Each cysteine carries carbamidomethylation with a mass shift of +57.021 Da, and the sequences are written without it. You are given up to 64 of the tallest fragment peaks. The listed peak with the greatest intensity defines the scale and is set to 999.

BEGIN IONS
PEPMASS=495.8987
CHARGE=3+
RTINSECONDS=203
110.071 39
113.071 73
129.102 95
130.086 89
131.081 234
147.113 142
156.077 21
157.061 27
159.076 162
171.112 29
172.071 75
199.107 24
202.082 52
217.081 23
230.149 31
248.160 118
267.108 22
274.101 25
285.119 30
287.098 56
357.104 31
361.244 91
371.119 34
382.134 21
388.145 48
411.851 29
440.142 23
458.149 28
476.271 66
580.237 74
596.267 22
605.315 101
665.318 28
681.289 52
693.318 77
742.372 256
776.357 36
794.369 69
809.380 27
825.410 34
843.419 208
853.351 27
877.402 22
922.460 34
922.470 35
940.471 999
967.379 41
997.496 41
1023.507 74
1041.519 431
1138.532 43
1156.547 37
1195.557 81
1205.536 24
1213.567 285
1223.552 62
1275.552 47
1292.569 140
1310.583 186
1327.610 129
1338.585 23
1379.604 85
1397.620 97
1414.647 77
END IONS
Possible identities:
1) ASNGDTPTHEDLTK	99%
Mods: none
Chemical formula: C60H96N18O26
Theoretical neutral mass: 1484.6743 Da
Bonds covered: 13 of 13
Peak annotations:
* 110.071 = Imm-H
* 129.102 = y1-H2O
* 130.086 = y1-NH3
* 131.081 = a2
* 147.113 = y1
* 159.076 = b2
* 171.112 = internal TP-CO
* 172.071 = internal NG
* 199.107 = internal TP
* 202.082 = internal SN
* 217.081 = internal DT
* 230.149 = y2-H2O
* 248.160 = y2
* 267.108 = internal HE
* 274.101 = internal GDT
* 287.098 = internal NGD
* 361.244 = y3
* 382.134 = internal HED
* 388.145 = internal NGDT
* 476.271 = y4
* 580.237 = internal PTHED
* 605.315 = y5
* 693.318 = internal PTHEDL
* 742.372 = y6
* 825.410 = y7-H2O
* 843.419 = y7
* 922.460 = y8-H2O
* 940.471 = y8
* 1023.507 = y9-H2O
* 1041.519 = y9
* 1138.532 = y10-H2O
* 1156.547 = y10
* 1195.557 = y11-H2O
* 1213.567 = y11
* 1310.583 = y12-NH3
* 1327.610 = y12
* 1397.620 = y13-NH3
* 1414.647 = y13

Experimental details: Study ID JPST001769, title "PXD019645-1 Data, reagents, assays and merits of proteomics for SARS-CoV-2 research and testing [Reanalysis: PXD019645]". The data also served to build spectral libraries for DIA and PRM assays of SARS-CoV-2 proteins. The peptides result from digestion with trypsin. Spectrometer: Orbitrap Fusion Lumos.